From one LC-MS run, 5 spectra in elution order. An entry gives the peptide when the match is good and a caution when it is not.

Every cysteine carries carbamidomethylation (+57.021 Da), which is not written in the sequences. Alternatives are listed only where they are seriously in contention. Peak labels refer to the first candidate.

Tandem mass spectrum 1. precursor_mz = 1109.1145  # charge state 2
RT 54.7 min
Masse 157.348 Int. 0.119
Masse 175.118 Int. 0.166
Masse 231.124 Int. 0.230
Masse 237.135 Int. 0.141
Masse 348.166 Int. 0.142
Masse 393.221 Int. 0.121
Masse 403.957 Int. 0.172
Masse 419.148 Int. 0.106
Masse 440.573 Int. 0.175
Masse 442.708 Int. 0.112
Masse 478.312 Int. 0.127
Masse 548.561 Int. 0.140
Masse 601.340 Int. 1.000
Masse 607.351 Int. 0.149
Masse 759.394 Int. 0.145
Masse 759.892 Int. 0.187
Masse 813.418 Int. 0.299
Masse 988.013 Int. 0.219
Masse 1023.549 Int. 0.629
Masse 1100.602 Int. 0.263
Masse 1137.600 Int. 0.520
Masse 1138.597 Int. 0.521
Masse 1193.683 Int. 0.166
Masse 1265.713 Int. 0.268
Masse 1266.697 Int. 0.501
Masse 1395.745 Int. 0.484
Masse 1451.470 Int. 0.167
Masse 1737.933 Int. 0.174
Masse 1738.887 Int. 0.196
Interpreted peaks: y1 +R 175.118, y5 601.340, y7 +PD 813.418, y9 +PL 1023.549, y10 +N 1137.600, y11 +K 1265.713, y15 1737.933, b4 478.312, b5 +E 607.351, int(HV) 237.135, y10 M+1 1138.597
First choice: LKHVETLEKNPLPDAQNIR with an M+2 precursor (0.80); else LKHVETLEKN[Deamidated]PLPDAQNIR with an M+1 precursor (0.05)
Either deamidation, or the instrument picked a heavier isotope.
Protein: Thypedin (NEMVEDRAFT_v1g238389, A7RHW3)
Observed mass: 2216.214 Da (M+2 peak)

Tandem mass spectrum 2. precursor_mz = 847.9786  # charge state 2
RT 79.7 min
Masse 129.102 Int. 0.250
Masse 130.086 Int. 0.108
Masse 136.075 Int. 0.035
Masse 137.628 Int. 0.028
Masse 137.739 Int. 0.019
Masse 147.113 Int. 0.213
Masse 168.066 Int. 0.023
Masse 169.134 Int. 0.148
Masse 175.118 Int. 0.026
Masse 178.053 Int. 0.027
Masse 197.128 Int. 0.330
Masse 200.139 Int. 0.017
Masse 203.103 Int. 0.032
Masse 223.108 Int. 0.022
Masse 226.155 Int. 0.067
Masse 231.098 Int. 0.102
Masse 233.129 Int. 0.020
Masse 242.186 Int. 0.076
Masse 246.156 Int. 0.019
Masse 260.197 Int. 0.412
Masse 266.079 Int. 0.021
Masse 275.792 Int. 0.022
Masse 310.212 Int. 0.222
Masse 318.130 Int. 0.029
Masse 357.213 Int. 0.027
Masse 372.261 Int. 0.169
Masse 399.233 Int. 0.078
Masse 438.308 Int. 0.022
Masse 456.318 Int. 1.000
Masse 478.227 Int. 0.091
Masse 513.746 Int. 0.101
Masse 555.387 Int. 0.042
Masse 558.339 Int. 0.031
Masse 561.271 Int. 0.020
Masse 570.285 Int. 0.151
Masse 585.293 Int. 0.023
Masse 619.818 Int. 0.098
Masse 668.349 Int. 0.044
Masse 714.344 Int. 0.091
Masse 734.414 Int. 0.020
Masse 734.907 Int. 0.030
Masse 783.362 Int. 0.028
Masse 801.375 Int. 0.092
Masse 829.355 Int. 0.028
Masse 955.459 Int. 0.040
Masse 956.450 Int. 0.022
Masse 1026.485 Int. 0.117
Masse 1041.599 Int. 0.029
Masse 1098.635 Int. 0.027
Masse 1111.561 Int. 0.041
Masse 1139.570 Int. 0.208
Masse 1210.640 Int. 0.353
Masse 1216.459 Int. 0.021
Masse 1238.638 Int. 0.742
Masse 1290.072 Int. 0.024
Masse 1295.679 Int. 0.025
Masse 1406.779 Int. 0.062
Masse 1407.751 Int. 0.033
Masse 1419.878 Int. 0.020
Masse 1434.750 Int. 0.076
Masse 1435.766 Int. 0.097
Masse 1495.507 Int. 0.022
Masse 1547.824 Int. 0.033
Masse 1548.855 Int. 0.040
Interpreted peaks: y1 +K 147.113, y2 +L 260.197, y4 +PV 456.318, y5 +V 555.387, b3 +RIE 399.233, b5 +GE 585.293, b6 +E 714.344, b7 +S 801.375, b9^2 +PG 478.227, b10 +A 1026.485, b10^2 513.746, b11 +L 1139.570, b11^2 570.285, b12 +V 1238.638, b12^2 619.818, b13^2 +P 668.349, b14 +V 1434.750, y1-H2O 129.102, y1-NH3 130.086, y2-H2O 242.186, y4-H2O 438.308, b7-H2O 783.362, a12 1210.640, int(VP-CO) 169.134, int(VP) 197.128, int(LVP) 310.212
First choice: RIEGEESPGALVPVLK with an M+1 precursor (0.99)
Intensity explained: 79%
Protein: U5 small nuclear ribonucleoprotein 40 kDa protein (NEMVEDRAFT_v1g239937, A7RQB4)
Observed mass: 1693.943 Da (M+1 peak)

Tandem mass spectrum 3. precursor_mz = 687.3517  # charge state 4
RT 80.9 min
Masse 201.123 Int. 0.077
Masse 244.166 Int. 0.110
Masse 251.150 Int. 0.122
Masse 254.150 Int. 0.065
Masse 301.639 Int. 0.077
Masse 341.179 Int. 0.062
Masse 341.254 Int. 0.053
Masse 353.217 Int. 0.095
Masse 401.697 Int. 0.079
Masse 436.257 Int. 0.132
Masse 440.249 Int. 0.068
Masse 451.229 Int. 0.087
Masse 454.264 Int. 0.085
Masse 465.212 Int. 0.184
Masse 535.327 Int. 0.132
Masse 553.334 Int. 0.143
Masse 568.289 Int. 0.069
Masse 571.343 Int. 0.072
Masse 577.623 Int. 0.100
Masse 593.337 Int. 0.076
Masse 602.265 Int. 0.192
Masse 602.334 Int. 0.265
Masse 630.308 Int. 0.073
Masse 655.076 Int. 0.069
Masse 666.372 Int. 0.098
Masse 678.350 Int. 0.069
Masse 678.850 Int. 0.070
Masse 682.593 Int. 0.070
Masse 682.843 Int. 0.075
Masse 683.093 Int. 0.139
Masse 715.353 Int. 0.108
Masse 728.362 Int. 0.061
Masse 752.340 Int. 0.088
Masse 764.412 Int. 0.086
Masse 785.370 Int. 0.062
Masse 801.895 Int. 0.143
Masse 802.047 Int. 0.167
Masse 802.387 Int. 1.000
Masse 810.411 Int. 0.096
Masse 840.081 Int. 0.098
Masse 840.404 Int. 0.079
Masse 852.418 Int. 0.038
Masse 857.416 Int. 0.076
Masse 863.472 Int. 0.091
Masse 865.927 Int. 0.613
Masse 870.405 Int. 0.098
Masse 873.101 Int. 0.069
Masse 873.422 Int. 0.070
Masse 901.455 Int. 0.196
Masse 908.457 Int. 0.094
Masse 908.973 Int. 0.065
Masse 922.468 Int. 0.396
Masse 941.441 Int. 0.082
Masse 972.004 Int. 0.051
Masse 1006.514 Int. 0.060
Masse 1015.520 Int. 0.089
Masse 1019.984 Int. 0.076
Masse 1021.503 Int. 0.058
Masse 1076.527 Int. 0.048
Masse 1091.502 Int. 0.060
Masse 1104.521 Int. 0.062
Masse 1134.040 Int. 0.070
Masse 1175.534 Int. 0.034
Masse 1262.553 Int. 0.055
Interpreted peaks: y4 465.212, y5 +H 602.265, y5^2 301.639, y6 +L 715.353, y7 +S 802.387, y7^2 401.697, y8 +V 901.455, y8^2 451.229, y17^2 1019.984, y18^2 +L 1076.527, y19^2 +D 1134.040, y20^3 +H 802.047, b3 +KVL 341.254, b5 +HD 593.337, b9^3 341.179, b12^2 +YRD 728.362, b13^2 +F 801.895, b14^2 +Q 865.927, b14^3 577.623, b15^2 +L 922.468, b16^2 +V 972.004, b17^2 +S 1015.520, y2-NH3 201.123, b14-NH3^2 857.416, b17-H2O^2 1006.514, precursor-NH3^4 682.593, int(LH) 251.150, precursor-NH3^4 M+1 682.843, precursor-NH3^4 M+2 683.093
First choice: KVLHDLGEEYRDFQLVSLHCSAK with an M+2 precursor (0.99)
Intensity explained: 60%
Protein: alanine transaminase (NEMVEDRAFT_v1g235651, A7SLG7)
Observed mass: 2745.378 Da (M+2 peak)

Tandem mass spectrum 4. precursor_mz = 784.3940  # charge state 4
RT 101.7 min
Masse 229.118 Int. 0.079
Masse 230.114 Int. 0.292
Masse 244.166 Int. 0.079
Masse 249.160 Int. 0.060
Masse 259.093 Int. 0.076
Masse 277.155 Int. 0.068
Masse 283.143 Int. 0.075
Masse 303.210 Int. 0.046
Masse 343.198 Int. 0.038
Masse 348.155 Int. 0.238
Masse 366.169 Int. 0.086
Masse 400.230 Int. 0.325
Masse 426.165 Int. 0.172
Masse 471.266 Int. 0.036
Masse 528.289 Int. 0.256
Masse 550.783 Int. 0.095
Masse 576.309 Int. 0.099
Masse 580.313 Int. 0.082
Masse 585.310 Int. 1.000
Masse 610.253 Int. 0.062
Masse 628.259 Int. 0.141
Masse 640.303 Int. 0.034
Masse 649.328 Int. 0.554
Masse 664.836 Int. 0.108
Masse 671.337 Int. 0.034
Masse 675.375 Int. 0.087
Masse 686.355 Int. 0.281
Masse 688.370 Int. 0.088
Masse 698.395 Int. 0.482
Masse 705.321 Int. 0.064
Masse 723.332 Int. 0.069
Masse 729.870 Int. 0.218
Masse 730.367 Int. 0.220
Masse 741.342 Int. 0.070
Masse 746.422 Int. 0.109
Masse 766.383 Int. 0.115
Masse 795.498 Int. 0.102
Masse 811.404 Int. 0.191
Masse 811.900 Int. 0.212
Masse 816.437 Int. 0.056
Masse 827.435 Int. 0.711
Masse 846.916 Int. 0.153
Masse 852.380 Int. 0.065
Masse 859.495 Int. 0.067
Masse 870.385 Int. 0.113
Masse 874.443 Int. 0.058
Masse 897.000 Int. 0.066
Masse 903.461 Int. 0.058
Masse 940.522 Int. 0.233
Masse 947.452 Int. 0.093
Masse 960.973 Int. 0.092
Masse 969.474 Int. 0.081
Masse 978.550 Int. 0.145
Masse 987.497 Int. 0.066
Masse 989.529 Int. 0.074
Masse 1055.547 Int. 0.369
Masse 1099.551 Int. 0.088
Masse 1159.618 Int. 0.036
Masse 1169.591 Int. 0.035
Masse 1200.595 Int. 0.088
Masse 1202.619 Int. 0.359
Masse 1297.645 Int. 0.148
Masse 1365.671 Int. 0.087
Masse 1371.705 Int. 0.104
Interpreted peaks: y2 +RK 303.210, y5 +ASD 576.309, y6 +V 675.375, y7 +A 746.422, y8 +L 859.495, y11 +GGW 1159.618, y11^2 580.313, y13 +PD 1371.705, y13^2 686.355, y14^2 +S 729.870, y15^2 +Y 811.404, y16^2 +A 846.916, y17^2 +L 903.461, y18^2 +D 960.973, b2 +TQ 230.114, b3 +I 343.198, b10^2 550.783, b12^2 +ID 664.836, y3-H2O 400.230, int(YSP) 348.155, y14^2 M+1 730.367, y15^2 M+1 811.900
First choice: TQISGEKQEVIDLAYSPDGGWLAVASDRK with an M+1 precursor (0.85)
Intensity explained: 32%
Protein: Actin-interacting protein 1 (NEMVEDRAFT_v1g164461, A7RZB4)
Observed mass: 3133.547 Da (M+1 peak)

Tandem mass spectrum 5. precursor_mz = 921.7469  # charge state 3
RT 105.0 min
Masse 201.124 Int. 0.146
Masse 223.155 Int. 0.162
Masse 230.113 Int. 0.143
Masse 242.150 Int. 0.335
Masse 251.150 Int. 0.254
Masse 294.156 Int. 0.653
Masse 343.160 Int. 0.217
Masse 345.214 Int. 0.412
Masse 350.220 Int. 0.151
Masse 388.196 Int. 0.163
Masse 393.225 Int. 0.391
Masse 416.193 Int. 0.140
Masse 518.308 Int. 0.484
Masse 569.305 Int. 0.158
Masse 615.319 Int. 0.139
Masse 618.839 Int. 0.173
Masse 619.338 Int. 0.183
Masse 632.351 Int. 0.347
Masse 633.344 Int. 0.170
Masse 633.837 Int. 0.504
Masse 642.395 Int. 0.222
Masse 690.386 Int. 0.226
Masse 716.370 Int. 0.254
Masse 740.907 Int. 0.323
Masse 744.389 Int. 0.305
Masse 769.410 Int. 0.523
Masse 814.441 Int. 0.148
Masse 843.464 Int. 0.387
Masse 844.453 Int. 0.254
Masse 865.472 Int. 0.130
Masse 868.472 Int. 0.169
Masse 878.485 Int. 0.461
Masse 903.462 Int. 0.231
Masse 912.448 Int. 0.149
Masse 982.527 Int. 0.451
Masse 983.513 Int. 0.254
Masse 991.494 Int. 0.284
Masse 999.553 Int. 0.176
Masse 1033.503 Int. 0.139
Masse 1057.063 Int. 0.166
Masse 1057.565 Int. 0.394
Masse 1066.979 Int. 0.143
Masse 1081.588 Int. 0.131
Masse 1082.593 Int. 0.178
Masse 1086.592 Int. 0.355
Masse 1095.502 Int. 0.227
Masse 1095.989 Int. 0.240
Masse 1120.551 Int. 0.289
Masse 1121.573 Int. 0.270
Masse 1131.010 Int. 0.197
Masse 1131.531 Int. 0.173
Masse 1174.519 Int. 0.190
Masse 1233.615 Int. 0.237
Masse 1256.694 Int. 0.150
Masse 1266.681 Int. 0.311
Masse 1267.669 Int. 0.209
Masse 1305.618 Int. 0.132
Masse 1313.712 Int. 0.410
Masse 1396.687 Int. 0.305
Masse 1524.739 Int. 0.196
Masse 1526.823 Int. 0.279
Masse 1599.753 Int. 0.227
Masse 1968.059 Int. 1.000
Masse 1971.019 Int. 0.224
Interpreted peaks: y3 +PTK 345.214, y5 +SH 569.305, y6 +F 716.370, y8 +FQ 991.494, y9 +E 1120.551, y10 +L 1233.615, y11 +Y 1396.687, y12 +Q 1524.739, y17^2 1066.979, y18^2 +G 1095.502, y19^2 +A 1131.010, y20^2 +S 1174.519, b3 +TGA 230.113, b4 +W 416.193, a4 388.196
First choice: TGAWSAGSN[Deamidated]DQYQYLEFQFSHPTK (0.60); else TGAWSAGSNDQ[Deamidated]YQYLEFQFSHPTK (0.30)
Too few site-determining ions to place the modification firmly.
Protein: Uncharacterized protein (NEMVEDRAFT_v1g247592, A7SV43)
Observed mass: 2762.219 Da

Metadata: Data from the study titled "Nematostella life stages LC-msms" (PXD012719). The sample was obtained from Nematostella vectensis. Digestion enzyme: trypsin. Fragment spectra were generated by HCD and measured on Q Exactive.